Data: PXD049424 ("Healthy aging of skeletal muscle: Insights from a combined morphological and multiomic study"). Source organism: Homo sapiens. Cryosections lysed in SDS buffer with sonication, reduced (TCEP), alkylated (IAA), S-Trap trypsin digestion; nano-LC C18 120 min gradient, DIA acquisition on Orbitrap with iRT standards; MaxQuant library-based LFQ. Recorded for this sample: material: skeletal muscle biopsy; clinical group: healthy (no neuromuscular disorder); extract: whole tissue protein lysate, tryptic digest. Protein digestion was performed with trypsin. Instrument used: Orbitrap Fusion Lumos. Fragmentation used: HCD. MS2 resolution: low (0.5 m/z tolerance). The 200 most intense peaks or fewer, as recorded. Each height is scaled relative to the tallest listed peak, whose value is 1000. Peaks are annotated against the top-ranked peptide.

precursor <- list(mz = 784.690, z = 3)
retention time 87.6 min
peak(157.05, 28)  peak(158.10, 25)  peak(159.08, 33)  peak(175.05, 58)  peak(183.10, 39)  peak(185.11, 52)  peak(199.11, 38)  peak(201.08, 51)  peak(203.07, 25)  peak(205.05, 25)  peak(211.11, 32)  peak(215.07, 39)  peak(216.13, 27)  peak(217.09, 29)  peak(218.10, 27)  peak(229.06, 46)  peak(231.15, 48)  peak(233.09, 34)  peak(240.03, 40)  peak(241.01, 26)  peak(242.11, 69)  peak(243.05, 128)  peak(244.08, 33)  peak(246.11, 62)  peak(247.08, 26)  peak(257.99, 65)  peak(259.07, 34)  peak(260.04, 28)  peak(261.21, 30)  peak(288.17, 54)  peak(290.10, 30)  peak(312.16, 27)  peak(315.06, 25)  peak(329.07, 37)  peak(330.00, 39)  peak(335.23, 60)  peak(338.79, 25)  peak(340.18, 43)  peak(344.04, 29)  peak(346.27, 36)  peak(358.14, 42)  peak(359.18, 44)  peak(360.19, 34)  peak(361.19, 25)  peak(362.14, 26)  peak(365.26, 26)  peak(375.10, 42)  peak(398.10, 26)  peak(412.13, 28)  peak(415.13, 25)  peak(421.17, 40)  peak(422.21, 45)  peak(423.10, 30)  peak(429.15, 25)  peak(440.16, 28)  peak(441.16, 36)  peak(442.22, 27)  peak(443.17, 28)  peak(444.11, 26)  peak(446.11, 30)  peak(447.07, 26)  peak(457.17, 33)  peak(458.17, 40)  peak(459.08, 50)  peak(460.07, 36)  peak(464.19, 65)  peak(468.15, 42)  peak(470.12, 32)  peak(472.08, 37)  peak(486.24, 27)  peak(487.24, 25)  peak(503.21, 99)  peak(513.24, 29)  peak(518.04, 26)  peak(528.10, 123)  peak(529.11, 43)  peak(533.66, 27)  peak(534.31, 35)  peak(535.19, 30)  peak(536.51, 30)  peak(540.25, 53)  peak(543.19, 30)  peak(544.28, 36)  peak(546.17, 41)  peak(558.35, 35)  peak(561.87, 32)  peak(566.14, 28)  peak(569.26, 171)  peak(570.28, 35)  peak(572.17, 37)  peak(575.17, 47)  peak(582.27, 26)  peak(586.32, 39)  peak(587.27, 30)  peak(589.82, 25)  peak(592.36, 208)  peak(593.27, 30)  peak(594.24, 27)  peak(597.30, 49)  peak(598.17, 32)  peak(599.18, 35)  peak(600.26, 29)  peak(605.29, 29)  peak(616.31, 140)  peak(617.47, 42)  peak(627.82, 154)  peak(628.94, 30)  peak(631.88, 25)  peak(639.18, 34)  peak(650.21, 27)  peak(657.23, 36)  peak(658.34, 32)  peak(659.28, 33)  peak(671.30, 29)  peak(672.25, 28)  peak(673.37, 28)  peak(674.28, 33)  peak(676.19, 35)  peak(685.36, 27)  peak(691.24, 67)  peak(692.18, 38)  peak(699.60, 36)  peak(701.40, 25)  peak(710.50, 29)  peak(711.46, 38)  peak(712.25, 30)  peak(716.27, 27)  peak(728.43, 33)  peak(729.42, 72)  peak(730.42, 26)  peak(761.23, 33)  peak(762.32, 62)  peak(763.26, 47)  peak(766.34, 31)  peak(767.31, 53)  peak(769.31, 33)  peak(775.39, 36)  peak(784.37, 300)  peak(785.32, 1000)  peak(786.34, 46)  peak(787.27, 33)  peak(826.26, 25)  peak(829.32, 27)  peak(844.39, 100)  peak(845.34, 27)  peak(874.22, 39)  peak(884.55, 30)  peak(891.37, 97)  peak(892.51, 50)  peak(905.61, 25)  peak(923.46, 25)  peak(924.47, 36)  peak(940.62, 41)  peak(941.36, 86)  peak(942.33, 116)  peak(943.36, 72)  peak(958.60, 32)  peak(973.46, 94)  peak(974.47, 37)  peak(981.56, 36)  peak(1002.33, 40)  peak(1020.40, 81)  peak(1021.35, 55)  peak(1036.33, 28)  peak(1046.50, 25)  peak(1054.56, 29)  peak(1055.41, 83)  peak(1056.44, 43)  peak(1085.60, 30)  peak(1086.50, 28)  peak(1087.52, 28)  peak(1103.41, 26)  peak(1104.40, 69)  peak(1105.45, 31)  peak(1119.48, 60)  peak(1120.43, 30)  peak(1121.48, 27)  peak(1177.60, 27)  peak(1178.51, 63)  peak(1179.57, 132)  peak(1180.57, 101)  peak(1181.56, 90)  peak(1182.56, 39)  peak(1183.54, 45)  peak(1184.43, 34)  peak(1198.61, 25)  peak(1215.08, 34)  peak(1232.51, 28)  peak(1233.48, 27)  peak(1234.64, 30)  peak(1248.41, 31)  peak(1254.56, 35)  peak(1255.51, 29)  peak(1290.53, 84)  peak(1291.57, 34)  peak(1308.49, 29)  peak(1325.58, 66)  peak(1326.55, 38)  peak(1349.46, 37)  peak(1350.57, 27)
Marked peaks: 175.05 (y_1), 246.11 (y_2), 375.10 (y_3), 503.21 (y_4), 616.31 (y_5), 729.42 (y_6), 844.39 (y_7), 973.46 (y_8), 1104.40 (y_9), 1290.53 (y_11), 891.37 (y_15 2+), 1055.41 (y_18 2+), 243.05 (b_2), 344.04 (b_3), 459.08 (b_4), 572.17 (b_5), 659.28 (b_6), 1119.48 (b_10), 1248.41 (b_11), 157.05 (y_1-H2O), 441.16 (b_4-H2O), 769.31 (b_7-H2O), 215.07 (a_2), 730.42 (y_6 isotope), 845.34 (y_7 isotope), 974.47 (y_8 isotope), 1105.45 (y_9 isotope), 1120.43 (b_10 isotope), 1291.57 (y_11 isotope)
Call: LETDISQM(ox)QGEMEDILQEAR - 90%
Chemical formula: C95H158N26O39S2
Calculated mass: 2351.0621 Da
Matched intensity: 17%
Cleavages seen: 16 of 19
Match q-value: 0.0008
Protein match: Myosin-2 (MYH2, Q9UKX2)
Precursor neutral mass: 2351.048 Da